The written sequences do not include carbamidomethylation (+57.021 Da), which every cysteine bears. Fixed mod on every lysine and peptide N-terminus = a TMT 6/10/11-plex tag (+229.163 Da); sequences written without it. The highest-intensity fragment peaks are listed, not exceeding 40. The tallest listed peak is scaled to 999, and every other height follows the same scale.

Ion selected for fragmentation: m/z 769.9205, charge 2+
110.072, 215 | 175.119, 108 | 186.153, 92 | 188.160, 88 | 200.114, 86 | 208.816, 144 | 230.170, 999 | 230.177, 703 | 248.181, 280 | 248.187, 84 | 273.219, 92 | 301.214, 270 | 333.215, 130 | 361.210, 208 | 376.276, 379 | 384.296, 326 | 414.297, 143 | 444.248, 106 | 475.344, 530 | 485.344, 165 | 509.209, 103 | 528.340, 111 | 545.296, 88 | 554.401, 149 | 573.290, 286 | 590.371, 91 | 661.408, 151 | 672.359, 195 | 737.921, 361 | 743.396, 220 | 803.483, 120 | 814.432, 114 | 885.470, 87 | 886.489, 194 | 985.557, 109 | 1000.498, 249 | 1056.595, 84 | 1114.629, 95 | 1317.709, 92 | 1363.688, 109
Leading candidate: MM[Oxidation]EVAAADVK
Assignment confidence: 0.95
Modified residues: oxidation on M2
Formula: C60[13C]8H117N13[15N]2O20S2
Backbone bonds with an ion: 6 of 9
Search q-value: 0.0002
From protein: Cytosolic non-specific dipeptidase (CNDP2, Q96KP4)
Position in protein: 44-53
Protein's organism: Homo sapiens
Neutral mass: 1537.826 Da
Matched peaks: 376.276 y1, 475.344 y2, 590.371 y3, 661.408 y4, 803.483 y6, 361.210 b1, 1114.629 y9-CH4SO, 444.248 b2-CH4SO, 573.290 b3-CH4SO, 672.359 b4-CH4SO, 743.396 b5-CH4SO, 814.432 b6-CH4SO, 885.470 b7-CH4SO, 1000.498 b8-CH4SO, 333.215 a1, 737.921 parent-CH4SO²⁺, 230.170 intact tag

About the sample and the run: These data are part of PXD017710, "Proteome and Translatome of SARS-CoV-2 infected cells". Source organism: Homo sapiens. Recorded for this sample: run type: fraction series; material: cells; fraction: 4. The digest was prepared with trypsin. Spectra were acquired by HCD fragmentation; the instrument was Q Exactive HF.